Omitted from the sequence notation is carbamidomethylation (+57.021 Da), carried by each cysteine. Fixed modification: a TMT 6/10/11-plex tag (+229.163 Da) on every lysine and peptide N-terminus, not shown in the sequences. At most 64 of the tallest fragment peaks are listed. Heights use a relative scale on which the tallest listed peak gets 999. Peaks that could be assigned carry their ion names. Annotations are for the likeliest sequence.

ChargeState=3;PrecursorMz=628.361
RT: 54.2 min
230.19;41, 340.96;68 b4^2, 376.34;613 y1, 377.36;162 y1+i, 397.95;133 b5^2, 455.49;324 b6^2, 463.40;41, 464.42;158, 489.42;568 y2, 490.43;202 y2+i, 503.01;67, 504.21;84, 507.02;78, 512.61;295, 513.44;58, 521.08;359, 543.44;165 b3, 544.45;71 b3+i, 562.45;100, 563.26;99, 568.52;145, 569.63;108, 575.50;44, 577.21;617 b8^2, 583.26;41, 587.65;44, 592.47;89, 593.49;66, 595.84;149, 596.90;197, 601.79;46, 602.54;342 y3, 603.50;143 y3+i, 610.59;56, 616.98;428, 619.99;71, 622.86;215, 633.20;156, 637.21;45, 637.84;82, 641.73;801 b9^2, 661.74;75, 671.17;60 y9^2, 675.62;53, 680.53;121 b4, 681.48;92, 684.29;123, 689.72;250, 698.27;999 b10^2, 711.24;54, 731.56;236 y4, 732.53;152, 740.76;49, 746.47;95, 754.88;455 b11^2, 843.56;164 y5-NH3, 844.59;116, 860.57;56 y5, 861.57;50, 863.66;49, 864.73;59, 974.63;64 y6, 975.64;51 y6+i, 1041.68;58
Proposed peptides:
#1 TVIHNDNEELIK (0.99)
Monoisotopic mass: 1882.0566 Da | Intensity explained: 58% | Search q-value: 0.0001 | Neutral mass: 1882.061 Da

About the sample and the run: The sample was taken from Homo sapiens. Urea lysis, reduction/alkylation, methanol/chloroform precipitation, LysC/trypsin digestion, TMT 11-plex labelling, high-pH reversed-phase fractionation into 24 pooled fractions; nanoLC 190 min gradient on Orbitrap Fusion Lumos. The sample: run type: fraction series; strain: Jurkat; material: cells; health: T-cell acute lymphoblastic leukemia cell line; time: 4 hours; tmt channels: vehicle (DMSO) x3, ALV1 1 µM, ALV2 1 µM; fraction: 17. The digestion used trypsin. The instrument in this experiment was Orbitrap Fusion Lumos; ions were fragmented by CID. The fragment scans are low resolution (about ±0.5 m/z).